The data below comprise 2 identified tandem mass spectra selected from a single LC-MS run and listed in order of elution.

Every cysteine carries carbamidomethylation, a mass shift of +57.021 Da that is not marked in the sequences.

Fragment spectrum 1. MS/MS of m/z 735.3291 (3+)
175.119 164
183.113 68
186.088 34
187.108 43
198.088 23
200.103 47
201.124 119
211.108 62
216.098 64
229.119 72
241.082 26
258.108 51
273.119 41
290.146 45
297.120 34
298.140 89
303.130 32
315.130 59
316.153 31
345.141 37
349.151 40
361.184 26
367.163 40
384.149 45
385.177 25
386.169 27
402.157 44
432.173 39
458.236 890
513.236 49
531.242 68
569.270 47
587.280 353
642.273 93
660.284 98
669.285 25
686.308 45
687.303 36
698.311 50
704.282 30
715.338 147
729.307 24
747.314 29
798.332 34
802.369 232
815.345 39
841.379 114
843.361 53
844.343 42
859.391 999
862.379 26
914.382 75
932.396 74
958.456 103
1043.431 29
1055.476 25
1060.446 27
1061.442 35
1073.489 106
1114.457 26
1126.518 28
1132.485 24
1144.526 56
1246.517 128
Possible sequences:
* EVSSQESNAQAN[Deamidated]VGSQEPADR (85%)
* EVSSQESNAQ[Deamidated]ANVGSQEPADR (10%)
Positional isomers that this scan does not fully resolve.
Elemental formula: C86H138N28O40
Mass error: +1.3 ppm
Matched intensity: 89%
Species: Homo sapiens
Measured neutral mass: 2202.965 Da
Annotated peaks (first sequence): 175.119 = y1 | 186.088 = internal NA | 187.108 = internal VS | 198.088 = internal SQ-H2O | 200.103 = internal AQ | 201.124 = a2 | 211.108 = b2-H2O | 216.098 = internal SQ | 229.119 = b2 | 258.108 = internal QE | 273.119 = y2-NH3 | 290.146 = y2 | 298.140 = b3-H2O | 303.130 = internal SSQ | 315.130 = internal QAN[Deamidated] | 316.153 = b3 | 345.141 = internal SQE | 361.184 = y3 | 385.177 = b4-H2O | 386.169 = internal AQAN[Deamidated] | 432.173 = internal SSQE | 458.236 = y4 | 513.236 = b5-H2O | 531.242 = b5 | 569.270 = y5-H2O | 587.280 = y5 | 642.273 = b6-H2O | 660.284 = b6 | 698.311 = y6-NH3 | 715.338 = y6 | 729.307 = b7-H2O | 747.314 = b7 | 802.369 = y7 | 841.379 = y8-H2O | 859.391 = y8 | 914.382 = b9-H2O | 932.396 = b9 | 958.456 = y9 | 1043.431 = b10-NH3 | 1055.476 = y10-H2O | 1060.446 = b10 | 1061.442 = b10 13C | 1073.489 = y10 | 1114.457 = b11-NH3 | 1126.518 = y11-H2O | 1144.526 = y11 | 1246.517 = b12

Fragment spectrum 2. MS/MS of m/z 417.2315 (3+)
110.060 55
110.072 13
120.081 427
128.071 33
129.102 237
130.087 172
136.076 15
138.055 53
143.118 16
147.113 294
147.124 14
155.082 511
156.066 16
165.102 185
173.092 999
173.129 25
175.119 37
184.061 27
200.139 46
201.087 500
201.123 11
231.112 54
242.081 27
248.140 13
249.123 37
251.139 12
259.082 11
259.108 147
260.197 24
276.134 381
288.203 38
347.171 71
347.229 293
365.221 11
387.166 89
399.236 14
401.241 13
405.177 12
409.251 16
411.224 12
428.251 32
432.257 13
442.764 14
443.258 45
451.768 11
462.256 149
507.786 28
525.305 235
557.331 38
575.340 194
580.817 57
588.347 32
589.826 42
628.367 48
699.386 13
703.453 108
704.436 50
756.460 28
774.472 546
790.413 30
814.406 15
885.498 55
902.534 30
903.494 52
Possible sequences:
* AEFQAKIDSIK (99%)
Elemental formula: C56H92N14O18
Mass error: +1.0 ppm
Matched intensity: 74%
Species: Homo sapiens
Measured neutral mass: 1248.673 Da
Annotated peaks: 120.081 = imm F | 129.102 = y1-H2O | 130.087 = y1-NH3 | 147.113 = y1 | 173.092 = a2 | 173.129 = internal SI-CO | 200.139 = internal AK | 201.087 = b2 | 201.123 = internal SI | 248.140 = internal FQ-CO | 260.197 = y2 | 276.134 = internal FQ | 347.171 = internal FQA | 347.229 = y3 | 387.166 = internal EFQ-H2O | 405.177 = internal EFQ | 411.224 = precursor-H2O(3+) | 428.251 = internal AKID | 442.764 = y8-H2O(2+) | 443.258 = y8-NH3(2+) | 451.768 = y8(2+) | 462.256 = y4 | 525.305 = y9(2+) | 557.331 = y5-H2O | 575.340 = y5 | 580.817 = y10-H2O(2+) | 589.826 = y10(2+) | 756.460 = y7-H2O | 774.472 = y7 | 885.498 = y8-NH3 | 902.534 = y8

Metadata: Organism(s): Homo sapiens. Proteolytic enzyme: trypsin. Fragmentation mode: HCD.